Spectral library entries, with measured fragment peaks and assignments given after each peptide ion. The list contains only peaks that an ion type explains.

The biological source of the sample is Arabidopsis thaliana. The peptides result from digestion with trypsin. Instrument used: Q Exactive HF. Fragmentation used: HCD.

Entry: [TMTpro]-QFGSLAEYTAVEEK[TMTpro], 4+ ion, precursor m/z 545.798
908.52|138 b6
837.48|166 b5
790.46|301 y4-H2O
724.39|426 b4
709.40|318 y3
706.38|329 b4-H2O
637.36|180 b3
580.36|402 y2
562.35|215 y2-H2O
451.32|1000 y1
433.27|779 b1
305.21|320 whole tag
229.12|219 internal VE
201.12|267 internal SL
201.09|236 internal AE
173.09|132 internal TA
171.11|188 internal AV
136.08|599 immonium Y
120.08|595 immonium F
102.06|518 immonium E
Certainty: secure, 99%

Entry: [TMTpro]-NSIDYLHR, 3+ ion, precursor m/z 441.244
734.40|102 b4
703.35|291 y5
588.33|224 y4
506.29|517 b2
488.28|115 b2-H2O
478.29|201 a2
425.26|141 y3
419.26|438 b1
312.18|149 y2
305.21|471 whole tag
295.15|102 y2-NH3
201.12|88 internal SI
175.12|444 y1
173.13|77 internal SI-CO
136.08|1000 immonium Y
110.07|458 immonium H
Certainty: secure, 99%